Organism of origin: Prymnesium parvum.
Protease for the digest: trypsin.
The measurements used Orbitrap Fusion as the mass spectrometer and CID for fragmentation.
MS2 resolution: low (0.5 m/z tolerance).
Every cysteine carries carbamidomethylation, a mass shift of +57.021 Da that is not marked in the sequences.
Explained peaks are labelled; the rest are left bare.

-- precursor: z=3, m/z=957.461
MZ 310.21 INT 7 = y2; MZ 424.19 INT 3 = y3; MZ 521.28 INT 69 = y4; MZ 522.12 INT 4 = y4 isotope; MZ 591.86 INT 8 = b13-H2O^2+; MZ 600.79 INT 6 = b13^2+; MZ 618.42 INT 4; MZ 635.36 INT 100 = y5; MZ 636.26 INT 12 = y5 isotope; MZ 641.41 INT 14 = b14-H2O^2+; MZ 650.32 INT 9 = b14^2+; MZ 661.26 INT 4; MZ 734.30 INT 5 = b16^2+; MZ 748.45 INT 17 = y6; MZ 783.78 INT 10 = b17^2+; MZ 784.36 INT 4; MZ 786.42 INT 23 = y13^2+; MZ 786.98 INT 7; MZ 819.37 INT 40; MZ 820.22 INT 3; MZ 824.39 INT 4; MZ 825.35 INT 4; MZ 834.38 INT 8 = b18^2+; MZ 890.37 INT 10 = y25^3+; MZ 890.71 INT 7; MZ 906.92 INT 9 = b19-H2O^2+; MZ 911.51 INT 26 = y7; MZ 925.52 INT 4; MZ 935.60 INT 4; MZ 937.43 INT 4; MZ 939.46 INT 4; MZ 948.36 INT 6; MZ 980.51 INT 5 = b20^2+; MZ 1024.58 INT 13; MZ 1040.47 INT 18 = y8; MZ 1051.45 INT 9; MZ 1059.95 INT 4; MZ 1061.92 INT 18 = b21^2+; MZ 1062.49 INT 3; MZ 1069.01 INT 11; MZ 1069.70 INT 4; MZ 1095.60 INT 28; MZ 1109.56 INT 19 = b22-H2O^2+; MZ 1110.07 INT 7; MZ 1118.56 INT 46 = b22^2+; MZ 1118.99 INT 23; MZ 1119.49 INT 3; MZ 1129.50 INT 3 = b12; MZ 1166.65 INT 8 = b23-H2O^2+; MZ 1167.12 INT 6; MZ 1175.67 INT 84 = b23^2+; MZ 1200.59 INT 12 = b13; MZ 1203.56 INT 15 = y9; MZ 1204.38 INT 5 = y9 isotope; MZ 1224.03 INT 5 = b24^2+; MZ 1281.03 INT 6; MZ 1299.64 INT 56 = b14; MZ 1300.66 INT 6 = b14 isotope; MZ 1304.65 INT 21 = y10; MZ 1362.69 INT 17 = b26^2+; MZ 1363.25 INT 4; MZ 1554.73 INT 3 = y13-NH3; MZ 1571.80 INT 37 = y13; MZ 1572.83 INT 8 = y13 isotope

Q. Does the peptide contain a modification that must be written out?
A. No reportable modification.

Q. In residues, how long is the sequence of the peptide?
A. 27 amino acid residues.

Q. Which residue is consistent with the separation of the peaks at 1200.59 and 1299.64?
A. Subtraction gives 99.05, which matches the residue mass of valine (V) (99.07).

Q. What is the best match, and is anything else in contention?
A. TTSEGHGGTTTVAVPAVTYEYLNPNYK (confident, 99%)

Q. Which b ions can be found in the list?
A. b12, b13, b14, b16, b17, b18, b20, b21, b22, b23, b24 and b26.